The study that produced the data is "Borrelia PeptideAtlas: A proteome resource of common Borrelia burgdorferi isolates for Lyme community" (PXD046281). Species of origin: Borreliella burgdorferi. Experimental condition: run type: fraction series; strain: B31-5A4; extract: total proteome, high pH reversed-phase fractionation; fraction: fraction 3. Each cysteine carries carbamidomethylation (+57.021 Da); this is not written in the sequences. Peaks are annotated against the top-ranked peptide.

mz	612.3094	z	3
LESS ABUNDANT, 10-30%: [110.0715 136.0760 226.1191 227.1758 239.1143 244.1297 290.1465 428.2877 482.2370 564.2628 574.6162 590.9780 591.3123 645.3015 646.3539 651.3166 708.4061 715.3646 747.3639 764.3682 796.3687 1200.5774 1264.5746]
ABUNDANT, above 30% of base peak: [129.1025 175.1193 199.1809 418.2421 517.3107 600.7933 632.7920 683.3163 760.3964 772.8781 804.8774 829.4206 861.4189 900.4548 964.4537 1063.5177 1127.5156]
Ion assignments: 175.1193 (y1 +R) | 290.1465 (y2 +D) | 418.2421 (y3 +K) | 517.3107 (y4 +V) | 646.3539 (y5 +E) | 760.3964 (y6 +N) | 964.4537 (y8 +GM(+15.99)) | 1127.5156 (y9 +Y) | 564.2628 (y9^2) | 1264.5746 (y10 +H) | 632.7920 (y10^2) | 683.3163 (y11^2 +T) | 747.3639 (y12^2 +K) | 804.8774 (y13^2 +D) | 861.4189 (y14^2 +L) | 574.6162 (y14^3) | 227.1758 (b2 +IL) | 708.4061 (b6) | 900.4548 (y8-CH4SO) | 1063.5177 (y9-CH4SO) | 1200.5774 (y10-CH4SO) | 600.7933 (y10-CH4SO^2) | 651.3166 (y11-CH4SO^2) | 715.3646 (y12-CH4SO^2) | 772.8781 (y13-CH4SO^2) | 796.3687 (y13-NH3^2) | 829.4206 (y14-CH4SO^2) | 199.1809 (a2) | 590.9780 (precursor-CH4SO^3) | 239.1143 (int TH) | 244.1297 (int DK) | 482.2370 (int DKTH) | 110.0715 (imm(H)) | 136.0760 (imm(Y)) | 591.3123 (precursor-CH4SO^3+i)
Candidates, best first:
1. ILDKTHYGM(+15.99)NEVKDR (0.99)
Modifications: oxidation on M9
Molecular formula: C78H127N23O26S
Backbone bonds with an ion: 13 of 14